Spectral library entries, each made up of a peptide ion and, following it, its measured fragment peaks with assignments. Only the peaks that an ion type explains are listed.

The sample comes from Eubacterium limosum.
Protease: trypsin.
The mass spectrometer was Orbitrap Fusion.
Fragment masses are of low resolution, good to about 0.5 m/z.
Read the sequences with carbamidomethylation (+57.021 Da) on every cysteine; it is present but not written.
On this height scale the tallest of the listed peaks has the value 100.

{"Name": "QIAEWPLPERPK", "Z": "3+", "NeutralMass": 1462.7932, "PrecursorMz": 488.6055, "peaks": [[296.2, 3, "b3-NH3"], [313.9, 7, "y5++"], [354.4, 10, "b6-H2O++"], [363.3, 2, "b6++"], [419.0, 13, "y7++"], [425.3, 5, "b4-NH3"], [482.9, 100, "prec-H2O+++"], [512.0, 31, "y8++"], [576.5, 8, "y9++"], [611.7, 11, "y10++"], [626.4, 12, "y5"], [627.4, 6, "y5 13C"]]}
Probability: 99%

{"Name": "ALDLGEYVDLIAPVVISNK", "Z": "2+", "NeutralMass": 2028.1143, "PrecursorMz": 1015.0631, "peaks": [[348.2, 8, "y3"], [461.2, 9, "y4"], [560.4, 7, "y5"], [756.5, 59, "y7"], [757.5, 17, "y7 13C"], [762.5, 7, "b7"], [827.5, 100, "y8"], [828.5, 47, "y8 13C"], [861.4, 12, "b8"], [862.6, 6, "b8 13C"], [940.6, 26, "y9"], [941.6, 16, "y9 13C"], [976.5, 10, "b9"], [1053.7, 7, "y10"], [1089.5, 27, "b10"], [1090.6, 14, "b10 13C"], [1168.7, 21, "y11"], [1169.8, 18, "y11 13C"], [1184.7, 10, "b11-H2O"], [1202.7, 76, "b11"], [1203.7, 42, "b11 13C"], [1267.9, 11, "y12"], [1268.9, 7, "y12 13C"], [1273.7, 39, "b12"], [1274.7, 25, "b12 13C"], [1430.9, 7, "y13"], [1431.9, 7, "y13 13C"], [1568.9, 7, "b15"], [1682.0, 10, "b16"], [1683.0, 10, "b16 13C"]]}
Probability: 99%